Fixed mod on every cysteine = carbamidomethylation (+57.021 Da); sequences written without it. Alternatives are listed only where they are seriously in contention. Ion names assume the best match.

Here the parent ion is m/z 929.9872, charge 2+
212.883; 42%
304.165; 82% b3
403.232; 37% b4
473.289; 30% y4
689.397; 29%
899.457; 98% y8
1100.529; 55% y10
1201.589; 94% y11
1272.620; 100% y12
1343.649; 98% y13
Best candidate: GVFVLAATSNPEAEGLQR
Estimated probability: 0.90
Mods: none | Formula: C81H131N23O27 | Precursor mass error: +0.7 ppm | Share of listed intensity explained: 89% | Backbone bonds with an ion: 8 of 17 | Order not shown by the fragments: G1-F3, S9-N10, P11-E14, G15-R18

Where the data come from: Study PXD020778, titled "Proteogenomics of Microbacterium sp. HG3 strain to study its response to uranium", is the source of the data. The sample was prepared from Microbacterium sp. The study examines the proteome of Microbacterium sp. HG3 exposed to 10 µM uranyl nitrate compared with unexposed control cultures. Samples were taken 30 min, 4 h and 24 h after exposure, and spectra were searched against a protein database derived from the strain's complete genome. Recorded for this sample: strain: HG3. The digesting enzyme was trypsin. Spectra were acquired on Q Exactive HF.